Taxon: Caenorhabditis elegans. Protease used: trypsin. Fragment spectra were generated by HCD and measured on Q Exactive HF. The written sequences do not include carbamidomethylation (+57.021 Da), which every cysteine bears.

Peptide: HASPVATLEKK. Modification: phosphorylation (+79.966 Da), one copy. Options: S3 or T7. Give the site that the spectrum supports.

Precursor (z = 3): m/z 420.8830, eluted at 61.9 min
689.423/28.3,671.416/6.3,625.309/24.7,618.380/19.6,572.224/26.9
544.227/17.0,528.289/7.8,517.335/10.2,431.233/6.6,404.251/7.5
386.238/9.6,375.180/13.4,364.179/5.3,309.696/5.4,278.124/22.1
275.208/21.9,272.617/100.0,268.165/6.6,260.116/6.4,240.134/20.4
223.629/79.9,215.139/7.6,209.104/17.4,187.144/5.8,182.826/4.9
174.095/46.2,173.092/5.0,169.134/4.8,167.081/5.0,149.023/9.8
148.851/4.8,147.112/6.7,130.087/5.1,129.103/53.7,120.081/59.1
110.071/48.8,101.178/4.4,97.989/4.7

Placement on S3 fits b5 at 572.224, y5 at 618.380 and y6 at 689.423; placement on T7 does not. The modification is located at S3, i.e. HAS(+79.97)PVATLEKK.

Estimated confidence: 99%
Peak annotations:
- y1-H2O, 129.10
- imm(H), 110.07
- y6, 689.42
- b5, 572.22
- b3-H3PO4, 278.12
- y2, 275.21
- y5, 618.38
- b2, 209.10
- a5, 544.23
- b4-H3PO4, 375.18
- y4, 517.34
- y3-H2O, 386.24
- y3, 404.25
- y1, 147.11
- internal PVA, 268.17
- y6-H2O, 671.42
- y5^2+, 309.70
- y1-NH3, 130.09